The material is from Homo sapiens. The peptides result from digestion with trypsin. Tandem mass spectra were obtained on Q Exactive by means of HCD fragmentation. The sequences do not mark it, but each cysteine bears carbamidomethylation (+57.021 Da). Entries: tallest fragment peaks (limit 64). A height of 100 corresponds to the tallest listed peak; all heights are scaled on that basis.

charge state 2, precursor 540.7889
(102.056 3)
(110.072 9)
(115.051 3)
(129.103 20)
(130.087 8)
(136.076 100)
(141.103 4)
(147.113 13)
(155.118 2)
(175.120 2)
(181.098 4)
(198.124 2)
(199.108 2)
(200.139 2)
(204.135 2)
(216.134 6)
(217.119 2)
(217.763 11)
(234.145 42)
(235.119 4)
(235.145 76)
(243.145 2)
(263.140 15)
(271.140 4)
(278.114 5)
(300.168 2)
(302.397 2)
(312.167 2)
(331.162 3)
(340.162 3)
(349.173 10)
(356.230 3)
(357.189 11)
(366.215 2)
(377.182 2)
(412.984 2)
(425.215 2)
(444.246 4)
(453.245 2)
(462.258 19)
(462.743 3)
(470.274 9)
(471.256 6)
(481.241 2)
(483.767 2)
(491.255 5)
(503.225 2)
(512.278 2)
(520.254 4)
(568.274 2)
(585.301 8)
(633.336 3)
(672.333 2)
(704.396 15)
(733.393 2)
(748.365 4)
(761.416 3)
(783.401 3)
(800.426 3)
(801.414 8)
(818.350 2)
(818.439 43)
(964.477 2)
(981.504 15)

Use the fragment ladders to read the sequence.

A neutral mass of 1079.563 Da follows from the precursor at m/z 540.7889 with charge 2+.

y ladder as read from the C-terminus, with water plus a proton (19.018) as the base:
y1 147.113: +128.095 = K
y2 234.145: +87.032 = S
y3 349.173: +115.028 = D
y4 462.258: +113.085 = L/I
y? 704.396: +242.138 = a gap that could be E + L/I, or K + N
y? 818.439: +114.043 = N
y? 981.504: +163.065 = Y
MH+ - last y ion: 99.07 = V

b series, reading in from the N-terminus, initial value a proton (1.007):
b2 263.140: +262.133 = a gap that could be V + Y
b3 377.182: +114.042 = N

The steps fix VYN<gap 242.138>LDSK, where a mass stands for residues that they leave open. Read L as L or I.

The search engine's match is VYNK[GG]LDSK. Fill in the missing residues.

242.138: K[GG], 242.138 by calculation
The peptide's calculated mass is 1079.561 Da.

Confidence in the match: almost certain
Fragment annotation: 129.103 is y1-18, 130.087 is y1-17, 136.076 is imm Y, 147.113 is y1, 216.134 is y2-18, 217.119 is y2-17, 234.145 is y2, 235.145 is a2, 263.140 is b2, 278.114 is int(YN), 331.162 is y3-18, 349.173 is y3, 356.230 is int(K[GG]L), 357.189 is int(NK[GG]), 377.182 is b3, 444.246 is y4-18, 462.258 is y4, 470.274 is int(NK[GG]L), 471.256 is int(K[GG]LD), 491.255 is y7^2+, 520.254 is int(YNK[GG]), 585.301 is int(NK[GG]LD), 633.336 is int(YNK[GG]L), 704.396 is y5, 800.426 is y6-18, 801.414 is y6-17, 818.439 is y6, 964.477 is y7-17, 981.504 is y7